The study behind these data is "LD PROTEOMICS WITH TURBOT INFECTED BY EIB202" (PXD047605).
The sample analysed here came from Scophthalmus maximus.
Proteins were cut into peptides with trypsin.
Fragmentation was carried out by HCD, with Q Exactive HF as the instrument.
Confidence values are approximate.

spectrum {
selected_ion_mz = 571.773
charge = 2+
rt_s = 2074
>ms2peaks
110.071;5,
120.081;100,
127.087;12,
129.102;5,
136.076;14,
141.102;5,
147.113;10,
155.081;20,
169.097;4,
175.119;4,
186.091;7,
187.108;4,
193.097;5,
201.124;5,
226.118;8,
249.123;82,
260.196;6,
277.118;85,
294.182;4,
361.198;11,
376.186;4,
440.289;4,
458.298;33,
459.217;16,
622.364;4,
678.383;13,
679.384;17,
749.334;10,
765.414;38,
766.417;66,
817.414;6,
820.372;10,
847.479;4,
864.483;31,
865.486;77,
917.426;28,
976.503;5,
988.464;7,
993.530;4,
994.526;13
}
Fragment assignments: 175.12 -> y1 +R, 361.20 -> y2 +W, 749.33 -> y5 +SWD, 820.37 -> y6 +A, 917.43 -> y7 +P, 459.22 -> y7^2+, 988.46 -> y8 +A, 155.08 -> b2 +GP, 226.12 -> b3 +A, 127.09 -> a2
Putative peptide: GPAPASWDWR (firm)
Modifications: none
Molecular formula: C53H71N15O14
Monoisotopic mass: 1141.5305 Da
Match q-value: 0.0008
Precursor neutral mass: 1141.531 Da
Residues whose order the peaks leave open: G1-P2, S6-D8